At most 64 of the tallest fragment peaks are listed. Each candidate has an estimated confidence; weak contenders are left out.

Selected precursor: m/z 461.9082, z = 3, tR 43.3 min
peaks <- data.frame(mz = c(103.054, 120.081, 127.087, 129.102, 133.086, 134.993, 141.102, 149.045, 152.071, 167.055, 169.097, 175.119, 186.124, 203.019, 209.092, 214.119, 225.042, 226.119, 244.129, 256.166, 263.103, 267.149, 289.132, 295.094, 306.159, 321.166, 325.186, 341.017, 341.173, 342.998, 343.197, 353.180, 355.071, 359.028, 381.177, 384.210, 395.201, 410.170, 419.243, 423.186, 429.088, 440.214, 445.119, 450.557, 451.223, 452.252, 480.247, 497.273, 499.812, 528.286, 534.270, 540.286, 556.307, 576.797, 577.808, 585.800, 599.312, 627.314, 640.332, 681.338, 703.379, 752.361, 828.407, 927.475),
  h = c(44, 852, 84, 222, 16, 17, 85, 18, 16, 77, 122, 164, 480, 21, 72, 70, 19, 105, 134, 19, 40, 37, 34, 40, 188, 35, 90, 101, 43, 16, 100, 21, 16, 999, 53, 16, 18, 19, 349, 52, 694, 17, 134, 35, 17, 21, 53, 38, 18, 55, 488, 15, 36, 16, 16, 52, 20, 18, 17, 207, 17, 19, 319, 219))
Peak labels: imm. F at 120.081; y4 at 534.270; a2 at 186.124; y3 at 419.243; y6 at 828.407; y7 at 927.475; y5 at 681.338; y2 at 306.159; y1 at 175.119; internal DK at 244.129; internal VDK at 343.197; b2 at 214.119; y8 2+ at 528.286; y9 2+ at 585.800; y5 2+ at 341.173; internal FD at 263.103; b5 at 556.307; y2-NH3 at 289.132; internal FFD at 410.170; b6 at 703.379; b4-NH3 at 440.214; y9-H2O 2+ at 576.797
Suggested sequence: NVDKVFFDLMR
Assignment confidence: very high
Alternative assignments: none close
PTMs: none; Calculated mass: 1382.7017 Da; Error: +0.8 ppm; Share of listed intensity explained: 52%; Cleavages seen: 9 of 10; Stretches of unproven order: N1-V2

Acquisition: The sample was taken from Homo sapiens. The data were collected using HCD fragmentation.